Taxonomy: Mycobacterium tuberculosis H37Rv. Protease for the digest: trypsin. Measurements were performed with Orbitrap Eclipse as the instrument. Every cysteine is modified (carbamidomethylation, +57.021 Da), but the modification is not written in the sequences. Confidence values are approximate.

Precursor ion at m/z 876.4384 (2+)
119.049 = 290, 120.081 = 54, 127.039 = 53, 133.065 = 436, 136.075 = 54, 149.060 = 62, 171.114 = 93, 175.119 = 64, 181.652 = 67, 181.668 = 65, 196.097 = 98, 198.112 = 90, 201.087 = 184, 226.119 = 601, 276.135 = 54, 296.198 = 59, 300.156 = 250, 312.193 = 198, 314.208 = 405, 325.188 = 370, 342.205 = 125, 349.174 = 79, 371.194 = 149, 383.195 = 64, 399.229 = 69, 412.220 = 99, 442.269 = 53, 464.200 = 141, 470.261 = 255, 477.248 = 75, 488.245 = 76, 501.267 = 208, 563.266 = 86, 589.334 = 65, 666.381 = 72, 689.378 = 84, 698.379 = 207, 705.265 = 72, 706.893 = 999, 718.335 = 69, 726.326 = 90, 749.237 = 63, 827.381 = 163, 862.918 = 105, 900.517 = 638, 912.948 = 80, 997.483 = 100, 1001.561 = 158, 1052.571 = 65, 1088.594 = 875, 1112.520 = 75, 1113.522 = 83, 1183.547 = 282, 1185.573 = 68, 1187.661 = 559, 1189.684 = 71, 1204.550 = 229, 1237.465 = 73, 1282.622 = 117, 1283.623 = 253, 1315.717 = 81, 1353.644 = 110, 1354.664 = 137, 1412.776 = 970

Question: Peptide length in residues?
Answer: Its length is 17 residues.

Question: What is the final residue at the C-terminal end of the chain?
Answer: Lysine, K.

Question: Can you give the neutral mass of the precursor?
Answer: It is 1750.862 Da, since (m/z − 1.00728) × 2 gives that value.

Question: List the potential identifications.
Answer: {"AEVVAVADGITYVDDSK": "99%"}

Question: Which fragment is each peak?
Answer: 349.174 = y3, 464.200 = y4, 563.266 = y5, 726.326 = y6, 827.381 = y7, 997.483 = y9, 1112.520 = y10, 1183.547 = y11, 1282.622 = y12, 1353.644 = y13, 201.087 = b2, 300.156 = b3, 399.229 = b4, 470.261 = b5, 442.269 = a5, 136.075 = Y immonium, 1113.522 = y10 13C

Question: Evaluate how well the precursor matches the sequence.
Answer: The calculated value is m/z 876.4385, and the resulting error is -0.1 ppm.